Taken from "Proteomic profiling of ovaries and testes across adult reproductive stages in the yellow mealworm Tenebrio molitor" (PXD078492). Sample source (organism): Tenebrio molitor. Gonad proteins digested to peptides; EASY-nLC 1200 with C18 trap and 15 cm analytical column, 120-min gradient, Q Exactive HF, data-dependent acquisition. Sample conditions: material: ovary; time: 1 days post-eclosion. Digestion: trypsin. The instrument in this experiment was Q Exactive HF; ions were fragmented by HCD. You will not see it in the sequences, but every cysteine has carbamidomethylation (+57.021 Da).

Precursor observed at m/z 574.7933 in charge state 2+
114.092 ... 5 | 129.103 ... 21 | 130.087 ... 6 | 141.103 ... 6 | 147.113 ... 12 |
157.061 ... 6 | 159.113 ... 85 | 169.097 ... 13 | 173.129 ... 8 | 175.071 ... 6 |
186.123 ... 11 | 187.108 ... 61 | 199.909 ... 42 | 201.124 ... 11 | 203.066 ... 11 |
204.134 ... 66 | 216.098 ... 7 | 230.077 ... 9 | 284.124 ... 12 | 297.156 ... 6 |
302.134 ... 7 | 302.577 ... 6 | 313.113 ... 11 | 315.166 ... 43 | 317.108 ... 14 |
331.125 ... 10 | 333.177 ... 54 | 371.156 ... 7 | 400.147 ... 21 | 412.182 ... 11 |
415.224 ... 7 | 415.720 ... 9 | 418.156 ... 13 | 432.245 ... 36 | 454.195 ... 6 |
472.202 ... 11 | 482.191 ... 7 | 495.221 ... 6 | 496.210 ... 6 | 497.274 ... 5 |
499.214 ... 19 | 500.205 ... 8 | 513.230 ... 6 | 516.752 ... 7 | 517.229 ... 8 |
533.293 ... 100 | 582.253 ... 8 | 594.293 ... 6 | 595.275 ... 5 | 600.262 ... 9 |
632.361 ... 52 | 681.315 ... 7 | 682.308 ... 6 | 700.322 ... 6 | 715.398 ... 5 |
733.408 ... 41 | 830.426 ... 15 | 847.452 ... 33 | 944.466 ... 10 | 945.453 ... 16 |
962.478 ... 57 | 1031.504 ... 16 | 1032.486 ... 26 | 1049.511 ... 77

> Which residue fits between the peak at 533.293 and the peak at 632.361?
The gap equals 99.068 and corresponds to valine (V), which has a residue mass of 99.068.

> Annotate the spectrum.
y1 +K = 147.113; y2 +G = 204.134; y3 +E = 333.177; y4 +V = 432.245; y5 +T = 533.293; y6 +V = 632.361; y7 +T = 733.408; y8 +N = 847.452; y9 +D = 962.478; y10 +S = 1049.511; b2 +VS = 187.108; b3 +D = 302.134; b5 +NT = 517.229; b9 = 945.453; y1-H2O = 129.103; y1-NH3 = 130.087; y2-H2O = 186.123; y3-H2O = 315.166; y7-H2O = 715.398; y8-NH3 = 830.426; y8-NH3²⁺ = 415.720; y9-H2O = 944.466; y10-H2O = 1031.504; y10-NH3 = 1032.486; b2-H2O = 169.097; b3-H2O = 284.124; b5-H2O = 499.214; a2 = 159.113; internal TV-CO = 173.129; internal SD-CO = 175.071; internal TV = 201.124; internal SD = 203.066; internal NT = 216.098; internal DN = 230.077; internal DNT-H2O = 313.113; internal SDN = 317.108; internal DNT = 331.125; internal SDNT = 418.156

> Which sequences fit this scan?
VSDNTVTVEGK [99%]

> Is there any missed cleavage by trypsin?
There are none.

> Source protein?
SHSP domain-containing protein (GEV33_012672, A0A8J6H942), residues 93 to 103 (not unique: other genes encoding it, 1).

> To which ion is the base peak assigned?
m/z 533.293 is assigned as y5, that is, the last 5 residues (TVEGK), charge 1+.

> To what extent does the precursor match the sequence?
The theoretical value, m/z 574.7933, yields a relative error of 0.0 ppm.